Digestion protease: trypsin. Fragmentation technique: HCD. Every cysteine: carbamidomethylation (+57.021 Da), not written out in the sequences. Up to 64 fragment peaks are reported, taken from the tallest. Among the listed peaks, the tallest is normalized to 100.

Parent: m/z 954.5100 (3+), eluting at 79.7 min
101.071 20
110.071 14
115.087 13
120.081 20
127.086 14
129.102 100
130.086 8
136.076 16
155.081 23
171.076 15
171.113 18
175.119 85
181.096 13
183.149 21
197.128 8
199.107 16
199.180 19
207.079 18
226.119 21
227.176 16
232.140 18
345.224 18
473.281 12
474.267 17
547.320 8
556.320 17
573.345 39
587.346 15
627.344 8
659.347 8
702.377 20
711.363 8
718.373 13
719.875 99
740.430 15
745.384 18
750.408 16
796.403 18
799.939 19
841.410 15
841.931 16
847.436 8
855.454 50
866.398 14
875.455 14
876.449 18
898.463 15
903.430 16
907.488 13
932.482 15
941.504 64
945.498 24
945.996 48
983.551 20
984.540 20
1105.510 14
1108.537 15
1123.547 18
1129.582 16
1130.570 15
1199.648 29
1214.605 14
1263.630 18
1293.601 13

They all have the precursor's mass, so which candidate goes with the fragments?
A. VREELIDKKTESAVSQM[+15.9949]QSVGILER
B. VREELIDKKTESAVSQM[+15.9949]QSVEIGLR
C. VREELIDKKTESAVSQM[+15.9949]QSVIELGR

C
Ion matches (b and y): 11 for A, 12 for B and 14 for C.

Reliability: near certain
Interpreted peaks:
175.119 → y1
232.140 → y2
345.224 → y3
474.267 → y4
587.346 → y5
1263.630 → y11
627.344 → b5
740.430 → b6
855.454 → b7
983.551 → b8
556.320 → b9 2+
750.408 → b13 2+
799.939 → b14 2+
907.488 → b16 2+
984.540 → y9-CH4SO
120.081 → b2-NH3 2+
547.320 → b9-H2O 2+
101.071 → imm. Q